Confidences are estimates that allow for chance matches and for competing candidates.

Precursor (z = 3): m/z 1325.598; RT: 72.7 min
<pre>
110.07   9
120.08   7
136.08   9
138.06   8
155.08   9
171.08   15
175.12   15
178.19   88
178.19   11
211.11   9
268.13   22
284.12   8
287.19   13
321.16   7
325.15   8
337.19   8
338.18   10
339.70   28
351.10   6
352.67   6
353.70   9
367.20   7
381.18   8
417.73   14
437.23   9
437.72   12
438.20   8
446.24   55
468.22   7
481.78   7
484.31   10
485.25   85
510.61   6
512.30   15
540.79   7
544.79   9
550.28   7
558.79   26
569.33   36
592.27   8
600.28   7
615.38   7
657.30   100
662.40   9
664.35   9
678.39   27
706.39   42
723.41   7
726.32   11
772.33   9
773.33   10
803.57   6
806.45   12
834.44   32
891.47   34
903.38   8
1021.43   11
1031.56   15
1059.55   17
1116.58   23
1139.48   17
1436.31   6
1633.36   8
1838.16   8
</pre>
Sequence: [TMT6plex]-GPQGHQGPAGP[Oxidation]P[Oxidation]GP[Oxidation]P[Oxidation]GPPGPP[Oxidation]GVSGGGYDFGYDGDFYR
P(correct): 10%
Alternatives: [TMT6plex]-GPQGHQGPAGPP[Oxidation]GP[Oxidation]P[Oxidation]GPP[Oxidation]GP[Oxidation]PGVSGGGYDFGYDGDFYR 10%; [TMT6plex]-GPQGHQGPAGP[Oxidation]P[Oxidation]GPP[Oxidation]GPP[Oxidation]GP[Oxidation]PGVSGGGYDFGYDGDFYR 10%
Same sequence; the site is what is uncertain.
Precursor neutral mass: 3973.772 Da
Fragment assignments for the first candidate:
<pre>
110.07   9 [immonium H]
120.08   7 [immonium F]
136.08   9 [immonium Y]
138.06   8 [?]
155.08   9 [internal GP]
171.08   15 [internal GP[Oxidation]]
175.12   15 [y1]
178.19   88 [?]
178.19   11 [?]
211.11   9 [internal PP[Oxidation]]
268.13   22 [internal P[Oxidation]GP]
284.12   8 [internal GP[Oxidation]P[Oxidation]]
287.19   13 [b1]
321.16   7 [y2-NH3]
325.15   8 [internal GPP[Oxidation]G]
337.19   8 [?]
338.18   10 [y2]
339.70   28 [?]
351.10   6 [?]
352.67   6 [?]
353.70   9 [b5++]
367.20   7 [internal PP[Oxidation]GV]
381.18   8 [internal P[Oxidation]P[Oxidation]GP]
417.73   14 [b6++]
437.23   9 [b7-H2O++]
437.72   12 [b7-NH3++]
438.20   8 [?]
446.24   55 [b7++]
468.22   7 [y3-NH3]
481.78   7 [?]
484.31   10 [a3]
485.25   85 [y3]
510.61   6 [?]
512.30   15 [b3]
540.79   7 [?]
544.79   9 [?]
550.28   7 [b10-NH3++]
558.79   26 [b10++]
569.33   36 [b4]
592.27   8 [?]
600.28   7 [y4]
615.38   7 [?]
657.30   100 [y5]
662.40   9 [?]
664.35   9 [?]
678.39   27 [a5]
706.39   42 [b5]
723.41   7 [?]
726.32   11 [?]
772.33   9 [y6]
773.33   10 [?]
803.57   6 [?]
806.45   12 [a6]
834.44   32 [b6]
891.47   34 [b7]
903.38   8 [?]
1021.43   11 [y19++]
1031.56   15 [a9]
1059.55   17 [b9]
1116.58   23 [b10]
1139.48   17 [y9]
1436.31   6 [?]
1633.36   8 [?]
1838.16   8 [?]
</pre>

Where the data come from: organism=Homo sapiens. Enzymatic digestion was performed using trypsin. The fragmentation method was HCD, and the measurements were made on Q Exactive.